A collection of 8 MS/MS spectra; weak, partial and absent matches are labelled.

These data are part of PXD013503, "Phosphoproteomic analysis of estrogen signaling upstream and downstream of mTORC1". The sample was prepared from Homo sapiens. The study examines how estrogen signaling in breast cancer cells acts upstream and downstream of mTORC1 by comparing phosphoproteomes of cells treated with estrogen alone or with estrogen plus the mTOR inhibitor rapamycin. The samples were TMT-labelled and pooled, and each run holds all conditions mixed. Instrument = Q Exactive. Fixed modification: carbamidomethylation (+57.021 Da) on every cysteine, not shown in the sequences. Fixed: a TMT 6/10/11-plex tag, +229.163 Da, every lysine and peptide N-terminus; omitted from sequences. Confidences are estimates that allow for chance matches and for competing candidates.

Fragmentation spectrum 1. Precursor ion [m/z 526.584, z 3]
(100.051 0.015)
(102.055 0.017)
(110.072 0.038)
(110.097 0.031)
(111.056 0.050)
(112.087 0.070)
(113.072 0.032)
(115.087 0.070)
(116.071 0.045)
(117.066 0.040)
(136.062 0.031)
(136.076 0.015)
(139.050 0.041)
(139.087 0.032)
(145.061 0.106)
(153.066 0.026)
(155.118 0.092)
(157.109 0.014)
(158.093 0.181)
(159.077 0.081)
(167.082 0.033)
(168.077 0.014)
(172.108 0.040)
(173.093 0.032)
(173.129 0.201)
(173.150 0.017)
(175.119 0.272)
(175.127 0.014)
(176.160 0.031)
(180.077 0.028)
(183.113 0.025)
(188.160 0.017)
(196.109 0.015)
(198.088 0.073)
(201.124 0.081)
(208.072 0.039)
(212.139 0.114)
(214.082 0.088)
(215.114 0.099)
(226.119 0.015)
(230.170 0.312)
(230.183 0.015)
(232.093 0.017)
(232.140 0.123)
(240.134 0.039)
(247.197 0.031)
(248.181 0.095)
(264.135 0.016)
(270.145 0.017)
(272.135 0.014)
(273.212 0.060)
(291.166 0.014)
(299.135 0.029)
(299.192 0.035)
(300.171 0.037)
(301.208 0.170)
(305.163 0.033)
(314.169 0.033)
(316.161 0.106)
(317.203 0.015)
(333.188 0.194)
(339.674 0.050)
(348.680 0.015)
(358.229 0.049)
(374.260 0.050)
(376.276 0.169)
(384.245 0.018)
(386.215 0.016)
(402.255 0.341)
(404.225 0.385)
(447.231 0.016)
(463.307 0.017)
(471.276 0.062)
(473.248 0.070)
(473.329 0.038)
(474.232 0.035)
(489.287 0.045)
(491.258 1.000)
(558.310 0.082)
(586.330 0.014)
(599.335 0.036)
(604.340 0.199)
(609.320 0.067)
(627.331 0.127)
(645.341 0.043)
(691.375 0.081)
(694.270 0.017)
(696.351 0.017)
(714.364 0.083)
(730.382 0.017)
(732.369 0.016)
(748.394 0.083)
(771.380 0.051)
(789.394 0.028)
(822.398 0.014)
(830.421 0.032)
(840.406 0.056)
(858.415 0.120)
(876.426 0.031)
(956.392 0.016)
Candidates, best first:
* ATSS[+79.9663]SSGSLSATGR - 0.45
* ATSSS[+79.9663]SGSLSATGR - 0.30
* ATSSSS[+79.9663]GSLSATGR - 0.20
Protein match: Lamin-B2 (LMNB2, Q03252)
Location: 417-430
Organism: Homo sapiens
Fragment ions for the first candidate:
175.119,y1
232.140,y2
333.188,y3
404.225,y4
491.258,y5
604.340,y6
691.375,y7
748.394,y8
301.208,b1
402.255,b2
489.287,b3
157.109,y1-H2O
158.093,y1-NH3
215.114,y2-NH3
316.161,y3-NH3
386.215,y4-H2O
473.248,y5-H2O
474.232,y5-NH3
586.330,y6-H2O
730.382,y8-H2O
384.245,b2-H2O
471.276,b3-H2O
558.310,b4-H3PO4
645.341,b5-H3PO4
732.369,b6-H3PO4
789.394,b7-H3PO4
876.426,b8-H3PO4
956.392,b8-H2O
273.212,a1
374.260,a2
117.066,int SG-CO
145.061,int SG
159.077,int SA
173.093,int AT
173.129,int SL-CO
183.113,int SL-H2O
201.124,int SL
214.082,int SSG-H2O
232.093,int SSG
112.087,Imm-R-NH3
230.170,whole tag

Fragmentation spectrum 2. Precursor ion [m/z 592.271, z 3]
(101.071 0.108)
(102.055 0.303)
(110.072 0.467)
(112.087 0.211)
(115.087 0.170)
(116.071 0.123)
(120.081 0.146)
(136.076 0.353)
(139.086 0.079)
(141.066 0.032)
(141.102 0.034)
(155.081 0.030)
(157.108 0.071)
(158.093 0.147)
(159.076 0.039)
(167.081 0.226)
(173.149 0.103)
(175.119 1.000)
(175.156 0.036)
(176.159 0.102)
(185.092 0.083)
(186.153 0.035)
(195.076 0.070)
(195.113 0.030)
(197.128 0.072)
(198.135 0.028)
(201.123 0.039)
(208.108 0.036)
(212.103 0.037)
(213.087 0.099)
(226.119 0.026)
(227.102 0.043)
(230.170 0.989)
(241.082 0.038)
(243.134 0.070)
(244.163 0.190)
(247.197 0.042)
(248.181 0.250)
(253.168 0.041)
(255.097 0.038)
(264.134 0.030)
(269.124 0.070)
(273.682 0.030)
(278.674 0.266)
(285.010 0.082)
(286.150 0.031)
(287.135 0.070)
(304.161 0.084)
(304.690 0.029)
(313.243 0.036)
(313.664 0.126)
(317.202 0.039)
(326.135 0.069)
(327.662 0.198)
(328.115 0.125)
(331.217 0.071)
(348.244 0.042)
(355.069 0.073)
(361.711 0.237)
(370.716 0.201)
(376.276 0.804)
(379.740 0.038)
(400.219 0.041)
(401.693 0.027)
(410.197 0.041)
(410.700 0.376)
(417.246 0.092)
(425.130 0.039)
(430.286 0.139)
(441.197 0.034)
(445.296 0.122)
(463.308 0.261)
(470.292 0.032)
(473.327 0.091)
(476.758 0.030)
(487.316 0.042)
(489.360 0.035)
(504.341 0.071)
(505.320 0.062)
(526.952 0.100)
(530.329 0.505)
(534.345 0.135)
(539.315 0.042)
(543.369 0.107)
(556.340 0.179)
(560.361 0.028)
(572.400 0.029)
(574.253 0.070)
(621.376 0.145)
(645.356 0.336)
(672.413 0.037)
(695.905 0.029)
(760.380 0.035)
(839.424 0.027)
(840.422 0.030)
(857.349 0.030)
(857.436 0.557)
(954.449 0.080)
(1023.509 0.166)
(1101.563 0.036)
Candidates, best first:
* TRS[+79.9663]PS[+79.9663]PDDILER - 0.99
Share of listed intensity explained: 48%
Bond coverage: 10 of 11
Protein match: Serine/threonine-protein kinase PRP4 homolog (PRP4K, Q13523)
Location: 576-587
Organism: Homo sapiens
Fragment ions:
175.119,y1
304.161,y2
417.246,y3
530.329,y4
645.356,y5
760.380,y6
857.436,y7
331.217,b1
487.316,b2
244.163,b2++
327.662,b3++
157.108,y1-H2O
158.093,y1-NH3
286.150,y2-H2O
287.135,y2-NH3
400.219,y3-NH3
839.424,y7-H2O
1023.509,y9-H3PO4
470.292,b2-NH3
556.340,b3-H3PO4
278.674,b3-H3PO4++
410.700,b5-H3PO4++
574.253,b8-H3PO4++
328.115,int PDD
441.197,int PDDI
102.055,Imm-E
112.087,Imm-R-NH3
230.170,whole tag

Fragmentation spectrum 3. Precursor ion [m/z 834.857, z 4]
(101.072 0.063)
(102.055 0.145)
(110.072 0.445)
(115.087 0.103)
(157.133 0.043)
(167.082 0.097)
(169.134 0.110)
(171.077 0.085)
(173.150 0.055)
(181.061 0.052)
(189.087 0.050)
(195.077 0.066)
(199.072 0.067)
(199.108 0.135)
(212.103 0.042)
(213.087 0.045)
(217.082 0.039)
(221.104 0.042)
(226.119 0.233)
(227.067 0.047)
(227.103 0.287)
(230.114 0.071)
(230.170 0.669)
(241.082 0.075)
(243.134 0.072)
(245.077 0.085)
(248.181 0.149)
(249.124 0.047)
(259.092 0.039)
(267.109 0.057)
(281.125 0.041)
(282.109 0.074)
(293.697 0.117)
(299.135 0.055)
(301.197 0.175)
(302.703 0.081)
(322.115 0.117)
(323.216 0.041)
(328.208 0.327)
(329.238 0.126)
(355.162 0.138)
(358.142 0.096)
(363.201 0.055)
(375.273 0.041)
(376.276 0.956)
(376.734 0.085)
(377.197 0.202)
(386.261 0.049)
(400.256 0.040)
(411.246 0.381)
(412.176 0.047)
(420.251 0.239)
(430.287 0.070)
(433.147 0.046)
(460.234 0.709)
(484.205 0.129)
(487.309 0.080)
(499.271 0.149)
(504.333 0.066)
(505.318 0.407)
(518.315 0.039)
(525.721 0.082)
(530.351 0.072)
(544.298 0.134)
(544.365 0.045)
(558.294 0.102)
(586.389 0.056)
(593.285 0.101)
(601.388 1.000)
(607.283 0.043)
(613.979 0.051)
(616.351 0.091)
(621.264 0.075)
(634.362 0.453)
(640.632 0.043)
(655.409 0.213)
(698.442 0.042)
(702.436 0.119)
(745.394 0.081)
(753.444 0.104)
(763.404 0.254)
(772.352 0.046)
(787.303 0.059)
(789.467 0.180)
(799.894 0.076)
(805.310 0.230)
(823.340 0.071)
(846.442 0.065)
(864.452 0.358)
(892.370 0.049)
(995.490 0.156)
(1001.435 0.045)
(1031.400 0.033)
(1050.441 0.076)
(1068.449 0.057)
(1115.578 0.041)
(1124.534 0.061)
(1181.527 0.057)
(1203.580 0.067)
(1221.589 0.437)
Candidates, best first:
* VTRS[+79.9663]PS[+79.9663]PVPQEEHS[+79.9663]DPEMTEEEK - 0.99
Share of listed intensity explained: 59%
Bond coverage: 13 of 22
Protein match: Arginine/serine-rich protein PNISR (PNISR, Q8TF01)
Location: 308-330
Organism: Homo sapiens
Fragment ions:
376.276,y1
505.318,y2
634.362,y3
763.404,y4
864.452,y5
995.490,y6
1124.534,y7
1221.589,y8
329.238,b1
430.287,b2
586.389,b3
293.697,b3++
377.197,b4++
607.283,b8++
487.309,y2-H2O
616.351,y3-H2O
745.394,y4-H2O
846.442,y5-H2O
1203.580,y8-H2O
655.409,b4-H3PO4
328.208,b4-H3PO4++
376.734,b5-H3PO4++
460.234,b6-H3PO4++
1115.578,b8-H3PO4
558.294,b8-H3PO4++
799.894,b12-H3PO4++
199.108,int PE-CO
213.087,int DP
226.119,int PQ
227.103,int PE
241.082,int EE-H2O
259.092,int EE
267.109,int EH
355.162,int PQE
358.142,int PEM
484.205,int PQEE
621.264,int PQEEH
101.072,Imm-Q
102.055,Imm-E
110.072,Imm-H
230.170,whole tag

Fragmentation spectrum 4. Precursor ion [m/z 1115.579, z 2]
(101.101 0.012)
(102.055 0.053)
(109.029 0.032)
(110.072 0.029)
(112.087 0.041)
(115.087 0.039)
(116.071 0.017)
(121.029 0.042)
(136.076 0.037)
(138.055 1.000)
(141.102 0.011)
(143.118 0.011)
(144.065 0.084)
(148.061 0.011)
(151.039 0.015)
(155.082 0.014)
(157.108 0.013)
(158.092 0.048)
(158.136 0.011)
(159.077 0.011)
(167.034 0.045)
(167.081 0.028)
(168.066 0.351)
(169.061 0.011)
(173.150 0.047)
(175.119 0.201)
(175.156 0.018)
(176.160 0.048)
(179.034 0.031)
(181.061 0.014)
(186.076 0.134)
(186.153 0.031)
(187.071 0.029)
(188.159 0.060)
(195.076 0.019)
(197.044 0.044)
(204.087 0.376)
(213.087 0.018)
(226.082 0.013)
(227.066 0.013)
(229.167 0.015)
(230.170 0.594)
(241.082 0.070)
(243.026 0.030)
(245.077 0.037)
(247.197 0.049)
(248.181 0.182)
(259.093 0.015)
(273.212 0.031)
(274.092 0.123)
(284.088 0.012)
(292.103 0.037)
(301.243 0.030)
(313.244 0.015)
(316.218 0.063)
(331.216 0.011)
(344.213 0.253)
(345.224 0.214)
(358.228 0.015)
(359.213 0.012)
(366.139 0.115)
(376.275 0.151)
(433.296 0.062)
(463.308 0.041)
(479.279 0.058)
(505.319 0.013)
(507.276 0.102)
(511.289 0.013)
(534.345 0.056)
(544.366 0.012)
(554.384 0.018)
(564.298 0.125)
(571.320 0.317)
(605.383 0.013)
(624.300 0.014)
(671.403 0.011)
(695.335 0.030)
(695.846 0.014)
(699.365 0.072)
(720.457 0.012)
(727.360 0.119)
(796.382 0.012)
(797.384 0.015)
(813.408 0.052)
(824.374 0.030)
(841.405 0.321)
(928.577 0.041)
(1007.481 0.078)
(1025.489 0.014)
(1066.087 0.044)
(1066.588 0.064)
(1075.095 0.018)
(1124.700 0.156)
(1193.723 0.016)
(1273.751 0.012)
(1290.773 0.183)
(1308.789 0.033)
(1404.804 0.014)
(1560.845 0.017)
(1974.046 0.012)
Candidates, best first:
* NYGYNPS[+79.9663]PVKPEGLR with an M+1 precursor - 0.99
Share of listed intensity explained: 46%
Bond coverage: 10 of 14
Protein match: Histone-lysine N-methyltransferase SETDB1 (SETDB1, Q15047)
Location: 1060-1074
Organism: Homo sapiens
Fragment ions:
175.119,y1
345.224,y3
571.320,y5
928.577,y6
1124.700,y8
344.213,b1
507.276,b2
564.298,b3
727.360,b4
841.405,b5
157.108,y1-H2O
158.092,y1-NH3
505.319,y7-H2O++
1193.723,y9-H3PO4
1290.773,y10-H3PO4
1404.804,y11-H3PO4
824.374,b5-NH3
1007.481,b7-H3PO4
1560.845,b10-H3PO4
316.218,a1
479.279,a2
699.365,a4
813.408,a5
1066.087,parent-H3PO4++
554.384,int PVK
102.055,Imm-E
112.087,Imm-R-NH3
136.076,Imm-Y
230.170,whole tag
1066.588,parent-H3PO4++ iso1

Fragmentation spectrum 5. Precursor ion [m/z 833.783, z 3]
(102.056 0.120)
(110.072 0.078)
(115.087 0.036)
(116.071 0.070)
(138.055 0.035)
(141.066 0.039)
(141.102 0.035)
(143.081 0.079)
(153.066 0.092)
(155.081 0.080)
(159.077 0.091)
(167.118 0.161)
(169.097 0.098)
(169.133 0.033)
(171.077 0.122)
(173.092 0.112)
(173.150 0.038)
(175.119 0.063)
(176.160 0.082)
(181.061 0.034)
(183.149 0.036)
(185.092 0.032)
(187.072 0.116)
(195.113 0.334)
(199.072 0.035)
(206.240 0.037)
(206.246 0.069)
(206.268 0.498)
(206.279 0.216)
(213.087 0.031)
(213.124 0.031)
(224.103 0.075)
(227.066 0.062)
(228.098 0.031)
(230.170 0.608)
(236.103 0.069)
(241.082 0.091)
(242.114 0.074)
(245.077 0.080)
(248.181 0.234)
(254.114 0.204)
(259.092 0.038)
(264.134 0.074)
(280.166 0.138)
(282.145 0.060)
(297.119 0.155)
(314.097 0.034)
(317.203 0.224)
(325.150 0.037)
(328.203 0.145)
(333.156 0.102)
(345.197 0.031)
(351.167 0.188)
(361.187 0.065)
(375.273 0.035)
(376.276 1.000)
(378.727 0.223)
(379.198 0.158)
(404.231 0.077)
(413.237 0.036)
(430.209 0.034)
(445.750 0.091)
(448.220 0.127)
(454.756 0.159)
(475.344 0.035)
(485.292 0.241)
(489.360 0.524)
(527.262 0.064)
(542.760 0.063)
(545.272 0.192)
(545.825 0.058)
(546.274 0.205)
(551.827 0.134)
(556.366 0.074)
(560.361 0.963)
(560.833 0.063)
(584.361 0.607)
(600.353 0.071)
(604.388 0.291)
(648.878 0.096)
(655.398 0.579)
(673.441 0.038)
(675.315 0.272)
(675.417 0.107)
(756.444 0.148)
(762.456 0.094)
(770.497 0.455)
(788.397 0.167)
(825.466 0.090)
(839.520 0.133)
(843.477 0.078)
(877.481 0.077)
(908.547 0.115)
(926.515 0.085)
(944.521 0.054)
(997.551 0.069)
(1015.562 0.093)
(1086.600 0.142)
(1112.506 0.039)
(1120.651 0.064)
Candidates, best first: unknown

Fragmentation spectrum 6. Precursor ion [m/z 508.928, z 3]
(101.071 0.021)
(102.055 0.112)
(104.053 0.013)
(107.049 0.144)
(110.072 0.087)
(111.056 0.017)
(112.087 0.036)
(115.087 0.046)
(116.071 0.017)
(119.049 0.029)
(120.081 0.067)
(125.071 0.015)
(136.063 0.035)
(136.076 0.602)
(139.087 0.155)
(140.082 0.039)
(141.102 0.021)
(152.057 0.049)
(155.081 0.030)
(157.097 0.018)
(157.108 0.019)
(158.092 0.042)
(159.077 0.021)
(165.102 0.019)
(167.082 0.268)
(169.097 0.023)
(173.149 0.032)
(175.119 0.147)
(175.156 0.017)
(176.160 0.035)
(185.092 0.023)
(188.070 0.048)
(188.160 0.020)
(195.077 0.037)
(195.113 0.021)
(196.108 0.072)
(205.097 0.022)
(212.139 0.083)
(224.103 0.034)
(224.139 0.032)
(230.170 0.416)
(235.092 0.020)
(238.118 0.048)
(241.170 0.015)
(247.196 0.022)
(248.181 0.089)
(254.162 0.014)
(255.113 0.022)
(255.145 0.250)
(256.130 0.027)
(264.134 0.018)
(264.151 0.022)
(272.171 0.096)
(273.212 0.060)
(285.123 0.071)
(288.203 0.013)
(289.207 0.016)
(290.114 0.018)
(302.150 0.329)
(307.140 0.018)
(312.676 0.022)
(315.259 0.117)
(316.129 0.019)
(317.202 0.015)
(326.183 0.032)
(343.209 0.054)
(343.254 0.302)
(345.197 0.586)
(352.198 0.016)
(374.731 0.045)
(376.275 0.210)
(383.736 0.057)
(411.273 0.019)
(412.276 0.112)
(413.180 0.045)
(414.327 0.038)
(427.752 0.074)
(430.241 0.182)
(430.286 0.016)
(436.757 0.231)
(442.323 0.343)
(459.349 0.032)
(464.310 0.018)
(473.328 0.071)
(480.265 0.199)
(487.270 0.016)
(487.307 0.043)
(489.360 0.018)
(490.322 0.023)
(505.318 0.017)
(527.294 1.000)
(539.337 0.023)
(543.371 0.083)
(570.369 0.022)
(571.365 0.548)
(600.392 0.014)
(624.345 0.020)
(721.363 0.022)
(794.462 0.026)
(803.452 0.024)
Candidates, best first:
* IVEYS[+79.9663]PPSAPR - 0.98
Share of listed intensity explained: 56%
Bond coverage: 9 of 10
Protein match: Bromodomain-containing protein 1 (BRD1, O95696)
Location: 124-134
Organism: Homo sapiens
Fragment ions:
175.119,y1
272.171,y2
343.209,y3
430.241,y4
527.294,y5
264.151,y5++
624.345,y6
312.676,y6++
343.254,b1
442.323,b2
571.365,b3
157.108,y1-H2O
158.092,y1-NH3
254.162,y2-H2O
255.145,y2-NH3
326.183,y3-NH3
803.452,b5-H3PO4
315.259,a1
414.327,a2
543.371,a3
141.102,int AP-CO
157.097,int PS-CO
159.077,int SA
167.082,int PS-H2O
169.097,int AP
185.092,int PS
195.113,int PP
238.118,int PSA-H2O
256.130,int PSA
102.055,Imm-E
112.087,Imm-R-NH3
136.076,Imm-Y
230.170,whole tag

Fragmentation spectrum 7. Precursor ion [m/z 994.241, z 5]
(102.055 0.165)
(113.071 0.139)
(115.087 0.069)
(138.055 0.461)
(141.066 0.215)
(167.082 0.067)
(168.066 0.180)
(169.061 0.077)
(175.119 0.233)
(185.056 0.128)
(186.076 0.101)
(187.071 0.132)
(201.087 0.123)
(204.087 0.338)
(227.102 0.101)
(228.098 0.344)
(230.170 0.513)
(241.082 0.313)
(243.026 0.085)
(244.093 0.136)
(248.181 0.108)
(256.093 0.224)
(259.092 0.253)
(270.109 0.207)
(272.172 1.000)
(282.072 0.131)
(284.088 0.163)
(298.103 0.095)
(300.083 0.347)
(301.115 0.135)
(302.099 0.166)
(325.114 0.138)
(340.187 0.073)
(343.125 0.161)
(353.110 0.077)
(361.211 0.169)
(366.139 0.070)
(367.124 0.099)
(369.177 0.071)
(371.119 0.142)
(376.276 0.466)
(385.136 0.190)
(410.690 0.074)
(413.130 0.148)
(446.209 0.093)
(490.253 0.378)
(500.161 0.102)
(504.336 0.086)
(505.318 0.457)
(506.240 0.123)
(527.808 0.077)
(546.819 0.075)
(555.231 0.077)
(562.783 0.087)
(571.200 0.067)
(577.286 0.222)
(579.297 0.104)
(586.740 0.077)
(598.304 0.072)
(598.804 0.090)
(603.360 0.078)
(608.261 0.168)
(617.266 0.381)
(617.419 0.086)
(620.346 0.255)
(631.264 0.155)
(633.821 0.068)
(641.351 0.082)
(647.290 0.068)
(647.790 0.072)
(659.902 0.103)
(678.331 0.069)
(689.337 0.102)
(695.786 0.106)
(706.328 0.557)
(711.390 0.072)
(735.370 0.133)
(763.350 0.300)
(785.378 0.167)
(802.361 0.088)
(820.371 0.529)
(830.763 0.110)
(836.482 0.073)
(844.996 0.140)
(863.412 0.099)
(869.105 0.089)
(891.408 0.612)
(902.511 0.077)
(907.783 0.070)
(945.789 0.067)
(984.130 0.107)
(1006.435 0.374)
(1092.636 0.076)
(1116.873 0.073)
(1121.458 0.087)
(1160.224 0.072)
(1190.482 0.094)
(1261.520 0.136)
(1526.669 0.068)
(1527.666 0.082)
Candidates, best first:
* MESEGGADDS[+79.9663]AEEGDLLDDDDNEDRGDDQLELIKDDEK with an M+2 precursor - 0.95
Share of listed intensity explained: 43%
Bond coverage: 24 of 37
Protein match: Heterogeneous nuclear ribonucleoproteins C1/C2 (HNRNPC, P07910)
Location: 251-288
Organism: Homo sapiens
Fragment ions:
376.276,y1
505.318,y2
620.346,y3
735.370,y4
1092.636,y5
546.819,y5++
603.360,y6++
659.902,y7++
844.996,y10++
902.511,y11++
711.390,y14+++
830.763,y17+++
869.105,y18+++
945.789,y20+++
984.130,y21+++
1116.873,y25+++
361.211,b1
490.253,b2
577.286,b3
706.328,b4
763.350,b5
820.371,b6
891.408,b7
1006.435,b8
1121.458,b9
836.482,y10-NH3++
802.361,b6-H2O
1190.482,b10-H3PO4
1261.520,b11-H3PO4
678.331,a4
863.412,a7
244.093,int EGG
301.115,int GGAD
302.099,int ADD
102.055,Imm-E
230.170,whole tag

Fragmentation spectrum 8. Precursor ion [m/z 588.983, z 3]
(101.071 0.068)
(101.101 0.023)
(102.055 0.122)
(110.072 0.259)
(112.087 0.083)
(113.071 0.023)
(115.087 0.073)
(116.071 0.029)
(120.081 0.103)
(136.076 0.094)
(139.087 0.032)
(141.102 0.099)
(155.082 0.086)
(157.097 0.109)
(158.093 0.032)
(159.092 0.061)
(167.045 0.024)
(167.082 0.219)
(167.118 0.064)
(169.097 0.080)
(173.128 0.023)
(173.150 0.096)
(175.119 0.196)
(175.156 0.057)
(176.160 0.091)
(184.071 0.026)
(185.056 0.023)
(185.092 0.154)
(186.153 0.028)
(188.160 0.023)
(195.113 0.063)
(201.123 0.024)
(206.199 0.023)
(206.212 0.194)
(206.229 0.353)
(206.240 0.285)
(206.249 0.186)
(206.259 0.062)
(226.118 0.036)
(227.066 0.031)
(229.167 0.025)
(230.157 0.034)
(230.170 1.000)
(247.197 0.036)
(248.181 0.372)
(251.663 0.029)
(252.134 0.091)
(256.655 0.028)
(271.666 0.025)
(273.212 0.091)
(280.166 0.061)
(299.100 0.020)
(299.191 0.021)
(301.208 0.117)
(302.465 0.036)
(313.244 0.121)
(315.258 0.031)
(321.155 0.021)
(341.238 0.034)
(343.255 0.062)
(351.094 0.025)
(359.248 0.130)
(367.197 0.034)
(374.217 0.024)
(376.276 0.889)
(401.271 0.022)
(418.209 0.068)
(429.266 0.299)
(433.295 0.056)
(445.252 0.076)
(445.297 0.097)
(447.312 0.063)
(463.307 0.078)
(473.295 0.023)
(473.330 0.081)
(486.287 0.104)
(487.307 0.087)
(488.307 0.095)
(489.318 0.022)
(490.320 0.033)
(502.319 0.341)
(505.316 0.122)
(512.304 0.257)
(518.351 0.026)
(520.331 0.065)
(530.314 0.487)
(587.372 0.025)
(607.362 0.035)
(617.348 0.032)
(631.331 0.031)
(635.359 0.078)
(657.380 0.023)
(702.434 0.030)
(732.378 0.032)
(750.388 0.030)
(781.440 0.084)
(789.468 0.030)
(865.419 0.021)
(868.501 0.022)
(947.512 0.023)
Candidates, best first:
* AQTPPGPS[+79.9663]LSGSK - 0.65
* AQTPPGPSLS[+79.9663]GSK - 0.30
Protein match: Serine/arginine repetitive matrix protein 2 (SRRM2, Q9UQ35)
Location: 1001-1013
Organism: Homo sapiens
Fragment ions for the first candidate:
376.276,y1
463.307,y2
520.331,y3
607.362,y4
301.208,b1
429.266,b2
530.314,b3
781.440,b6
359.248,y1-NH3
445.297,y2-H2O
251.663,y3-H2O++
702.434,y5-H2O
789.468,y6-H3PO4
512.304,b3-H2O
947.512,b8-H3PO4
273.212,a1
401.271,a2
502.319,a3
252.134,int PPG
101.071,Imm-Q
230.170,whole tag